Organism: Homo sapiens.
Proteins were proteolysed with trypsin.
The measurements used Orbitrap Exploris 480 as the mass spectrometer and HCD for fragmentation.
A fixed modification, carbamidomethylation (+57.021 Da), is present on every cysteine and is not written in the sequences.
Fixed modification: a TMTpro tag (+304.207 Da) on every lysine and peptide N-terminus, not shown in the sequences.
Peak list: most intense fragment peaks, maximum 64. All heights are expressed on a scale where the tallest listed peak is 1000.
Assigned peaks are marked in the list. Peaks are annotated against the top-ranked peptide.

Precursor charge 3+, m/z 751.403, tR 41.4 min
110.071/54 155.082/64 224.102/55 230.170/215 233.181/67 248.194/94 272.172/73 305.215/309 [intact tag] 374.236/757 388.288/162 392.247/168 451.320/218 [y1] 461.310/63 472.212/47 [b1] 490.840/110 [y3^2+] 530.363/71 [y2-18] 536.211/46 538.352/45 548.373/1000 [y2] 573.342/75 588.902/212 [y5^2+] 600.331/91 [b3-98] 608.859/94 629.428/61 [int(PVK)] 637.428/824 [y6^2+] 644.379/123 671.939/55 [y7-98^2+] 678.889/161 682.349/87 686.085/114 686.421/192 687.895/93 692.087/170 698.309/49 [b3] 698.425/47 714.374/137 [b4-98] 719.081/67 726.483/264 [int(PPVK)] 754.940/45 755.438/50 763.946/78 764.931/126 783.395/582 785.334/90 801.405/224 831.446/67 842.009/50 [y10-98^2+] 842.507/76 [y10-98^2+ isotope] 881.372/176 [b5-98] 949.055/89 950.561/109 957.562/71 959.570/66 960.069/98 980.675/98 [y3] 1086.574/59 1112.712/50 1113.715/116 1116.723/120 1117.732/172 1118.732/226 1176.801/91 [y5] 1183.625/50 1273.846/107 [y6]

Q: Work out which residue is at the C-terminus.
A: K, that is, lysine.

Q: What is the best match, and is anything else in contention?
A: {"S[Phospho]PENS[Phospho]PPVKPK": "confident"}

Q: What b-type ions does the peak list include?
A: b1 and b3.